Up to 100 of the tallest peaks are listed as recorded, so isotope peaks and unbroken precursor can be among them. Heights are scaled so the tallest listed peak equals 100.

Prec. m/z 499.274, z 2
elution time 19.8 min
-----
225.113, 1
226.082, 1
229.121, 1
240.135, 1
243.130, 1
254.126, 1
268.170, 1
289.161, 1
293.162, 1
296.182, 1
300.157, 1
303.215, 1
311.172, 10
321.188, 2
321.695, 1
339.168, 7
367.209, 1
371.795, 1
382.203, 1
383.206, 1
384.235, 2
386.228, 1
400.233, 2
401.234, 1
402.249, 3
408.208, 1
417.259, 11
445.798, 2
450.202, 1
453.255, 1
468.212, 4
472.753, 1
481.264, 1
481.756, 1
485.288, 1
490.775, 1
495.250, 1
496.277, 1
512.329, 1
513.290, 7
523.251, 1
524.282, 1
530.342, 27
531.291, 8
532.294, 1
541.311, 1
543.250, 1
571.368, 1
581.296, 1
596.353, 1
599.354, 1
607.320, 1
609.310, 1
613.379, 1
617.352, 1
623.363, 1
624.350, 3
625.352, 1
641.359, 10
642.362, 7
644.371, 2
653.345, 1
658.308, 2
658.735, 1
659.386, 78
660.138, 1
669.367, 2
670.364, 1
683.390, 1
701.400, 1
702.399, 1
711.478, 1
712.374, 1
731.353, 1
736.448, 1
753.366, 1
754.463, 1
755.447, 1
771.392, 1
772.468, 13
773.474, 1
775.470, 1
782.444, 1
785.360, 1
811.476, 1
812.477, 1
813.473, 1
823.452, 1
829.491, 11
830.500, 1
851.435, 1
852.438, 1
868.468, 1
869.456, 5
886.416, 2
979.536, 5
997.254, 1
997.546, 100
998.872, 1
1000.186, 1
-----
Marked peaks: {"303.215": "y(2)", "417.259": "y(3)", "530.342": "y(4)", "659.386": "y(5)", "772.468": "y(6)", "829.491": "y(7)", "226.082": "b(3)", "339.168": "b(4)", "468.212": "b(5)", "581.296": "b(6)", "851.435": "b(8)", "400.233": "y(3)-NH3", "512.329": "y(4)-H2O", "321.188": "y(5)-H2O^2", "754.463": "y(6)-H2O", "755.447": "y(6)-NH3", "811.476": "y(7)-H2O", "450.202": "b(5)-H2O", "311.172": "a(4)", "997.546": "p", "300.157": "GIE internal", "384.235": "LNR internal", "401.234": "y(3)-NH3 M+1", "773.474": "y(6) M+1", "830.500": "y(7) M+1", "852.438": "b(8) M+1"}
Assignment: AN[Ammonia-loss]GIELNRK, favoured, 75%
Precursor neutral mass: 996.533 Da

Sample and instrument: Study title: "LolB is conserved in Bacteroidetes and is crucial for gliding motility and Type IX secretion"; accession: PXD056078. Sample: Flavobacterium johnsoniae. Membranes pelleted by ultracentrifugation, inner membrane solubilized with N-lauroylsarcosine; FASP trypsin digestion; nanoElute2 60 min gradient, C18 25 cm column; timsTOF Pro PASEF; PEAKS label-free quantification. Protein cleavage by trypsin. The instrument in this experiment was timsTOF Pro.